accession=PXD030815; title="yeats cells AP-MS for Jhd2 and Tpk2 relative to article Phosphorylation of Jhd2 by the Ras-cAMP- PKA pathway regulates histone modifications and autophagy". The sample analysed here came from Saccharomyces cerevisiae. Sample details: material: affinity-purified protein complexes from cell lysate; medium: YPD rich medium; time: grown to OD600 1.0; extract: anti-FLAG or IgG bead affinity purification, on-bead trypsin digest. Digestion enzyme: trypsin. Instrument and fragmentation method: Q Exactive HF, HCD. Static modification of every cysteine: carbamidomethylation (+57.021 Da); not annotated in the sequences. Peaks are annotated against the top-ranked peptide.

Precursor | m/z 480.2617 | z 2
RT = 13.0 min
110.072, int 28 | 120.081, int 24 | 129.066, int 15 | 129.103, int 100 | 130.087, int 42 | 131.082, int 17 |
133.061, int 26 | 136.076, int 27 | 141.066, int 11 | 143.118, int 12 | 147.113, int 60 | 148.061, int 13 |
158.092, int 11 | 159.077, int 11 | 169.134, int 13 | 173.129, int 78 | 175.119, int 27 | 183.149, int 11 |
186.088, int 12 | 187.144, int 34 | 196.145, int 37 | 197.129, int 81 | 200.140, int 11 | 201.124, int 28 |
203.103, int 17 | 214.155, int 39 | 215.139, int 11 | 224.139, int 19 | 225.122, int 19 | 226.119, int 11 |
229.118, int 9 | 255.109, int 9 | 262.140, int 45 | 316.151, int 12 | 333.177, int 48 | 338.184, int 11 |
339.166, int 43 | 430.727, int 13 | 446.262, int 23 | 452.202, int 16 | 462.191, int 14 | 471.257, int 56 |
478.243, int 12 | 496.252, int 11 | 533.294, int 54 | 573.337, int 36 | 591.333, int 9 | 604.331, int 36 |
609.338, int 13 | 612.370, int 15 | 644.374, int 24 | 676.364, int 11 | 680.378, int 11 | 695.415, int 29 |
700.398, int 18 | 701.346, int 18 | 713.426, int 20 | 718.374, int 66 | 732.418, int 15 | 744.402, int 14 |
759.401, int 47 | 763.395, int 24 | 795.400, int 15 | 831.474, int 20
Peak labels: y1 +K = 147.113 | y2 +D = 262.140 | y3 +A = 333.177 | y4 +L = 446.262 | y5 +S = 533.294 | y6 +A = 604.331 | y7 +N = 718.374 | y1-H2O = 129.103 | y1-NH3 = 130.087 | y3-NH3 = 316.151 | y7-NH3 = 701.346 | b2-H2O = 224.139 | b2-NH3 = 225.122 | b3-H2O = 338.184 | b3-NH3 = 339.166 | b5-H2O = 496.252 | b6-H2O = 609.338 | b7-H2O = 680.378 | b8-H2O = 795.400 | a2 = 214.155 | parent-H2O^2 = 471.257
Possible peptides: {"QLNASLADK": "confident, 99%"}
Modified residues: none
Elemental formula: C40H70N12O15
Calculated mass: 958.5084 Da
Explained intensity: 44%
Bond coverage: 7 of 8
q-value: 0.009
From protein: Elongation factor 1-beta (EFB1, P32471)
Residues: 14-22
Species: Saccharomyces cerevisiae
Neutral mass: 958.509 Da
Stretches of unproven order: Q1-L2